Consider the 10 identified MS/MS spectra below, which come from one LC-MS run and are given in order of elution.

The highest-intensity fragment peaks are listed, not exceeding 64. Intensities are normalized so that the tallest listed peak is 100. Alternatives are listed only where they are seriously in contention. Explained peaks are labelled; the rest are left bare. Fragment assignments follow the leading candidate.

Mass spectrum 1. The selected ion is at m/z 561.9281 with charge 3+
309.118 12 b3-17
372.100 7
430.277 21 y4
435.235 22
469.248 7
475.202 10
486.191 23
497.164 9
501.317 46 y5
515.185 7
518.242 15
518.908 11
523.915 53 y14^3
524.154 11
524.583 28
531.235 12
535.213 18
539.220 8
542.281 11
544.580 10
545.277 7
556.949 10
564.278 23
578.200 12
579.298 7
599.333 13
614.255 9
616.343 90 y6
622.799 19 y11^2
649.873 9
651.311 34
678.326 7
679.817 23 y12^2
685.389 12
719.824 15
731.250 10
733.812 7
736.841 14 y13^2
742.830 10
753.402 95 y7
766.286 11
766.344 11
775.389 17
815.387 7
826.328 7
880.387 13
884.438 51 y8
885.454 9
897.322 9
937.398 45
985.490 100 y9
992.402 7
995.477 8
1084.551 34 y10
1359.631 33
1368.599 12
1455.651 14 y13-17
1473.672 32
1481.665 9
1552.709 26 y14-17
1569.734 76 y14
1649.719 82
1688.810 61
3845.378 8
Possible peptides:
1. NPNNC(cam)VTMHDAGVVR | 0.99
Probable second peptide in the scan: WGNDSEPYR (2+), giving 435.235 (y3), 564.278 (y4), 651.311 (y5), 880.387 (y7), 937.398 (y8)

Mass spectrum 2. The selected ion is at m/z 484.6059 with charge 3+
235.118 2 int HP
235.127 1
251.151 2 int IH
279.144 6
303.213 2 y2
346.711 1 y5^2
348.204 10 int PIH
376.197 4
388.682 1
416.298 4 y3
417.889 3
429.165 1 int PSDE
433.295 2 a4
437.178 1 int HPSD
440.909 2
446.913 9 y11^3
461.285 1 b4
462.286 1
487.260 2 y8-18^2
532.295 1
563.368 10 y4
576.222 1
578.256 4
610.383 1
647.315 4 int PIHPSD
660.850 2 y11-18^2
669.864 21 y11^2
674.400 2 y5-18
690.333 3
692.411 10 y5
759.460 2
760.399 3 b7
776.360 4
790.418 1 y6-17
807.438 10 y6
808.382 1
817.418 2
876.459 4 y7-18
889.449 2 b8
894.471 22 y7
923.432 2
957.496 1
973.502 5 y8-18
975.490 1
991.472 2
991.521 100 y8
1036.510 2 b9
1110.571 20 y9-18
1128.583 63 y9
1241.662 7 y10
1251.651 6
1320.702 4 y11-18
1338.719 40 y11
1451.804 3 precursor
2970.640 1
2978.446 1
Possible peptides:
1. IPIHPSDEFLKR | 0.99

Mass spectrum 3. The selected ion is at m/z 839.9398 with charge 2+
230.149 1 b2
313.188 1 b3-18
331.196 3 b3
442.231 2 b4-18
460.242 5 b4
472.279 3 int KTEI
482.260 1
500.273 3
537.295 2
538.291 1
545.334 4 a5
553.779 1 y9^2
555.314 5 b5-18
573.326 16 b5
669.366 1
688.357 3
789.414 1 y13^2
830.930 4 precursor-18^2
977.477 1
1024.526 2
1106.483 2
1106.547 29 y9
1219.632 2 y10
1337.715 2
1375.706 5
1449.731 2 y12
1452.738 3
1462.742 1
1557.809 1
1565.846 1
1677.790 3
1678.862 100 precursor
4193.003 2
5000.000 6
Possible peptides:
1. TKTEIPTEEFISQR | 0.90

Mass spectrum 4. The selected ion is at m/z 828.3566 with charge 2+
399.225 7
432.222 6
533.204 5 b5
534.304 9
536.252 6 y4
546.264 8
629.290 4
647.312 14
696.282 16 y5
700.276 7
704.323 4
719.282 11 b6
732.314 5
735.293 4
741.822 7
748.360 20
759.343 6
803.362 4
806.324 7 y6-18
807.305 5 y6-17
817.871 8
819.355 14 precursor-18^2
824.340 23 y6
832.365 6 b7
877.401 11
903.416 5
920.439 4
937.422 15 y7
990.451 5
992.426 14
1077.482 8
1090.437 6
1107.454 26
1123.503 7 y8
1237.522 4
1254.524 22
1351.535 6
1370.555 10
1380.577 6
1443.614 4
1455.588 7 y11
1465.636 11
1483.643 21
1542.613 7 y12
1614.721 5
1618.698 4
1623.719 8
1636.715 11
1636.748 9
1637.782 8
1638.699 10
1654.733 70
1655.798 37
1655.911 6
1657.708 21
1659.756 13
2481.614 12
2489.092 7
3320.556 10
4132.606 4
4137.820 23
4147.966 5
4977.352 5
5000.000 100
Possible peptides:
1. LSGC(cam)DWLQC(cam)TQC(cam)K | 0.99
Probable second peptide in the scan: MSTFLSSGDVEAQER (2+), giving 432.222 (y3), 903.416 (y8), 990.451 (y9), 1077.482 (y10)

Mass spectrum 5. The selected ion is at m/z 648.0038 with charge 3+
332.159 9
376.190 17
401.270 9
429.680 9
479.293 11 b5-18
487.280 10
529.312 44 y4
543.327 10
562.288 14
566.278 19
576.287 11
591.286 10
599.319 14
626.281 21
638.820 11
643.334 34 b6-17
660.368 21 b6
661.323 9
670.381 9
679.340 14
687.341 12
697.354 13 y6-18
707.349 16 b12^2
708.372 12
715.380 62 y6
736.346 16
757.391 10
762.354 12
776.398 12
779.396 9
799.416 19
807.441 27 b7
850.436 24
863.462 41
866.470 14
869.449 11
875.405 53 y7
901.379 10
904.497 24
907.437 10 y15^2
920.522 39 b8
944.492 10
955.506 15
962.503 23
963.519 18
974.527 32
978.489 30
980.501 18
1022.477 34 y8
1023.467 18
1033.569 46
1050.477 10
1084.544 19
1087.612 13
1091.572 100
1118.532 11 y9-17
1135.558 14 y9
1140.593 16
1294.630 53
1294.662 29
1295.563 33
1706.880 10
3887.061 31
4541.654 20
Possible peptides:
1. KPLSAYFLFC(cam)ADERPK | 0.90

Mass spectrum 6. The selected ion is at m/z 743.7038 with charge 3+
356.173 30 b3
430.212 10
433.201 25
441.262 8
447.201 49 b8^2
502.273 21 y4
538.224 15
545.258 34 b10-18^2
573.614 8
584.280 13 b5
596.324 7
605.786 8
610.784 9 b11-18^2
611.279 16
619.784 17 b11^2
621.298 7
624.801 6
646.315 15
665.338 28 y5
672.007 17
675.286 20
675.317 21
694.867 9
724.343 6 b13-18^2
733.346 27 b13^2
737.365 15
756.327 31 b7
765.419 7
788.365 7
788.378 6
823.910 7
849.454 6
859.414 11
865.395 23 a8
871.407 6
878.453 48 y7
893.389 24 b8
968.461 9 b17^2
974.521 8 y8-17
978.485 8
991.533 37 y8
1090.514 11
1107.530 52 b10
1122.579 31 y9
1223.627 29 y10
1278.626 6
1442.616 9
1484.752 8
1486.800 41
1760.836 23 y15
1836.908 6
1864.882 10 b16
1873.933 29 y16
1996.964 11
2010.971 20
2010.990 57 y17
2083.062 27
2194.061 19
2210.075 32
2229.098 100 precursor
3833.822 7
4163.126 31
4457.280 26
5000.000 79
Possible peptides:
1. FAHIDGDHLTMLNVYHAFK | 0.99

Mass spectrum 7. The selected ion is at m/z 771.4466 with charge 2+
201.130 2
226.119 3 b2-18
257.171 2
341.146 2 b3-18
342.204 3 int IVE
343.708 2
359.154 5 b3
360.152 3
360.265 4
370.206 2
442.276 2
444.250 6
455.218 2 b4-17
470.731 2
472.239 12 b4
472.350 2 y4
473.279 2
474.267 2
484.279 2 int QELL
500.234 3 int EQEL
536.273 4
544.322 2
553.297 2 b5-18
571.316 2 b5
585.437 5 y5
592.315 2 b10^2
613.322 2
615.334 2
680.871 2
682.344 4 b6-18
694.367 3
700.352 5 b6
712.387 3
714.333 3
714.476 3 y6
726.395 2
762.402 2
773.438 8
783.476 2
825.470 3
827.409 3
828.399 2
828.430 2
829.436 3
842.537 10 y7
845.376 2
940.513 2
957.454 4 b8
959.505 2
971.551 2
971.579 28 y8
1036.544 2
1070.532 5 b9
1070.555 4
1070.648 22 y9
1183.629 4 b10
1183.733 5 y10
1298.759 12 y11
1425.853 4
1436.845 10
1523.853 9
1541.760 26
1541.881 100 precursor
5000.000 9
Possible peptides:
1. DKDIVEQELLIVK | 0.99

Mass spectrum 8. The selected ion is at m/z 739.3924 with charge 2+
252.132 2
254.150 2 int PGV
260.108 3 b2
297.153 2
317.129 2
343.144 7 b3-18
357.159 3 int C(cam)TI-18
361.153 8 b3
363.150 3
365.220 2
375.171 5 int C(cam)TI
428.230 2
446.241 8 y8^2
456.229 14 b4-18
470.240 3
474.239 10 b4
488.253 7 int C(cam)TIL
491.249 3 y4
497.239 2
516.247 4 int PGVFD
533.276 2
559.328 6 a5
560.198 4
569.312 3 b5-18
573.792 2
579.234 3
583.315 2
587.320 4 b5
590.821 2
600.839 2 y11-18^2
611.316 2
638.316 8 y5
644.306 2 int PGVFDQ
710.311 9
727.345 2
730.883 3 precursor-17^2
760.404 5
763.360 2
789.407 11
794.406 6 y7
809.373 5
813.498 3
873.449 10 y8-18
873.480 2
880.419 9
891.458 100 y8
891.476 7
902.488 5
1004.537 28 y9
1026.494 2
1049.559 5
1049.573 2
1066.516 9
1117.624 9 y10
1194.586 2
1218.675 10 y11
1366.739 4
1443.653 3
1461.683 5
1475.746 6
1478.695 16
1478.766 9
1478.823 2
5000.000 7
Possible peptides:
1. VC(cam)TILPGVFDQTK | 0.99

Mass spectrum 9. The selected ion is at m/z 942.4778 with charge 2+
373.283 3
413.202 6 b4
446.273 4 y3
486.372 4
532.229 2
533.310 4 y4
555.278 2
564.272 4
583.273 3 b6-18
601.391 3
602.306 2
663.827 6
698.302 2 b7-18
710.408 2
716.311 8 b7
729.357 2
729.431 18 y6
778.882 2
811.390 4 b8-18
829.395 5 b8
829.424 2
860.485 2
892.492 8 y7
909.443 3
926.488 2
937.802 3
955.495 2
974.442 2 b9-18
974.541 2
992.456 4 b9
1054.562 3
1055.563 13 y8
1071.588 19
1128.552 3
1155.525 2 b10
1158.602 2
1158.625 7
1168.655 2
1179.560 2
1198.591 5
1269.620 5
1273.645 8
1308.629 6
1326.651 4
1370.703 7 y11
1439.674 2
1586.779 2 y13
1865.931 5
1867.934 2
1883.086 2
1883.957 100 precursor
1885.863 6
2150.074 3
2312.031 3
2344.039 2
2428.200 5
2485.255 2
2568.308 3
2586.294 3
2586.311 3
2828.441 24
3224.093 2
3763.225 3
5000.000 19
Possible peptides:
1. PSIDTSDIYYPVSWIK | 0.98

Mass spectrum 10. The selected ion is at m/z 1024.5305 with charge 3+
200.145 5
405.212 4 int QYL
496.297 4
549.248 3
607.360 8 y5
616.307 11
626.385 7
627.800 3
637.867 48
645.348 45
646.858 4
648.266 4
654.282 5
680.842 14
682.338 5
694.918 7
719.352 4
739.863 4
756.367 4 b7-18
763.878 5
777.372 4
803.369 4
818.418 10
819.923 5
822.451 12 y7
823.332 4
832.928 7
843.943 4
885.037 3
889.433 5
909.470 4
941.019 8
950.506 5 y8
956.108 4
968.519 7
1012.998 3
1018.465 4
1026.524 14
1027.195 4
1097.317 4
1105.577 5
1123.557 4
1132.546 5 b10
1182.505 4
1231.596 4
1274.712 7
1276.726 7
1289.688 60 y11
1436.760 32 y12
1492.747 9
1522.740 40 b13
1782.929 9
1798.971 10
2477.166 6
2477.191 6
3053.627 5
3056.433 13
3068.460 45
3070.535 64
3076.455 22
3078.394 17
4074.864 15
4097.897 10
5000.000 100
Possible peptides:
1. AFANQLENMIVQYLFPELQSQTAFLR | 0.90

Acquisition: The biological material was derived from Adineta vaga. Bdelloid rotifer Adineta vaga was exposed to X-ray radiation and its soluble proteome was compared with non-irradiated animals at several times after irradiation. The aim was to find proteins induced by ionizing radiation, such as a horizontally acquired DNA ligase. The sample: material: whole animal soluble protein extract. Enzyme: trypsin. For these measurements the instrument was timsTOF Pro.